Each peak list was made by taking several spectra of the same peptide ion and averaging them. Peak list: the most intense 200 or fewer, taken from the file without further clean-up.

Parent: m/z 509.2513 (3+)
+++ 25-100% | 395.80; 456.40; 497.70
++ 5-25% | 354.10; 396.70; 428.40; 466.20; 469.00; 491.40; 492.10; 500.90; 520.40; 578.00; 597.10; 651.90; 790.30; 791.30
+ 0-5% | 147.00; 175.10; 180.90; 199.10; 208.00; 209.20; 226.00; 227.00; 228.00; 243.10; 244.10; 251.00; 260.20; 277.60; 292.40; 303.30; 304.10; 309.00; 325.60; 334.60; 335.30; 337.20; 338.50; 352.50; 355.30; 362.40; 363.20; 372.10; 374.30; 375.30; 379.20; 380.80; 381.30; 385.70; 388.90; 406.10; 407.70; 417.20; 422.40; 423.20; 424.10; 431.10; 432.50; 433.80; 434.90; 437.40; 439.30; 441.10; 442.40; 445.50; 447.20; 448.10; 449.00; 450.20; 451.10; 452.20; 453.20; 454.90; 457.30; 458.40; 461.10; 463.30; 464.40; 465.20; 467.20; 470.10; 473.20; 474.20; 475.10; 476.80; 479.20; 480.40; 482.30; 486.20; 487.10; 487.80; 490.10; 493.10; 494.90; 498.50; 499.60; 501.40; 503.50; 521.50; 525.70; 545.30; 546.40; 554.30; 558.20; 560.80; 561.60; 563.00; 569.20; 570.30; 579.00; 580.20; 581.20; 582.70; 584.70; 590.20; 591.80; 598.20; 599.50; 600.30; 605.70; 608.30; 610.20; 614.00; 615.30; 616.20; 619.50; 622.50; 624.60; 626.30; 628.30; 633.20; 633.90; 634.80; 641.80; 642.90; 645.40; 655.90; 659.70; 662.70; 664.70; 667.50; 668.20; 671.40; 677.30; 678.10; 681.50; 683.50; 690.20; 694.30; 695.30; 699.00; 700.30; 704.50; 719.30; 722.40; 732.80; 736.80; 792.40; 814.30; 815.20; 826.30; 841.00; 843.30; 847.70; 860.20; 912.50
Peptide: ENQDQPFLHLER
Assignment confidence: firm, 99%
Mods: none; Monoisotopic mass: 1524.7321 Da; Explained intensity: 31%; Bonds covered: 7 of 11; Order not shown by the fragments: E1-N2, F7-L8, L10-R12
Interpreted peaks:
417.20 y3+
554.30 y4+
407.70 y6++
456.40 y7++
520.40 y8++
578.00 y9++
641.80 y10++
354.10 b3-H2O+
469.00 b4-H2O+
597.10 b5-H2O+
355.30 b3-H2O+ isotope

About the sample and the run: Sample source (organism): Escherichia coli. Fragmentation = CID. Fragment masses are of low resolution, good to about 0.5 m/z.